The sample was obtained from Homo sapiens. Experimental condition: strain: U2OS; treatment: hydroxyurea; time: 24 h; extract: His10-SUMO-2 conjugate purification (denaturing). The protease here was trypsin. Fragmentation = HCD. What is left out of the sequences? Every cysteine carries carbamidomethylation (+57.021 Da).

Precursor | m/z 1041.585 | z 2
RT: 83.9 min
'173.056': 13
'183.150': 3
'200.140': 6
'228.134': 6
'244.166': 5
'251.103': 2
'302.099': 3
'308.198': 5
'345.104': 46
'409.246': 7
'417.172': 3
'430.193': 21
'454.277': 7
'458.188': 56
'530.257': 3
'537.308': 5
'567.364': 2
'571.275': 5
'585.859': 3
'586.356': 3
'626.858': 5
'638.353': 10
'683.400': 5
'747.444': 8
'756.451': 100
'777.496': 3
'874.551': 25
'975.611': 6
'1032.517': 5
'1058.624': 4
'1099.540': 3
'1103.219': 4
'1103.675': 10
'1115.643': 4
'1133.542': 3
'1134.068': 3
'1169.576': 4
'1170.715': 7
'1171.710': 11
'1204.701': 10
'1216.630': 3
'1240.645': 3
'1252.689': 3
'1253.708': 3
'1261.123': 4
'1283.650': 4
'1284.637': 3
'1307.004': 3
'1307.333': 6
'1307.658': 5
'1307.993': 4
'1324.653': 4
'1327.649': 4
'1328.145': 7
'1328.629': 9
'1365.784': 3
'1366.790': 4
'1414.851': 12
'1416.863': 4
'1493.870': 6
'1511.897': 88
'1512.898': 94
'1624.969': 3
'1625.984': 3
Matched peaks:
| m/z | ion |
|---|---|
| 454.277 | y4 |
| 567.364 | y5 |
| 777.496 | y7 |
| 874.551 | y8 |
| 975.611 | y9 |
| 1103.675 | y11 |
| 1204.701 | y12 |
| 1414.851 | y14 |
| 1511.897 | y15 |
| 756.451 | y15²⁺ |
| 1624.969 | y16 |
| 173.056 | b1 |
| 345.104 | b3 |
| 458.188 | b4 |
| 571.275 | b5 |
| 1493.870 | y15-H2O |
| 747.444 | y15-H2O²⁺ |
| 430.193 | a4 |
| 308.198 | internal-IPP |
| 409.246 | internal-PPLT |
| 1512.898 | y15 M+1 |
| 1625.984 | y16 M+1 |
Rank 1: (+43.01)-EGDIIPPLTGATPPLIGHLK
Assignment confidence: high, 99%
Share of listed intensity explained: 74% | Cleavages seen: 12 of 19 | Protein match: TP53-binding protein 1 (TP53BP1, Q12888) | Protein's organism: Homo sapiens | Residues the ladder does not order: G2-D3, P7-L8, G10-A11, P14-L15, G17-K20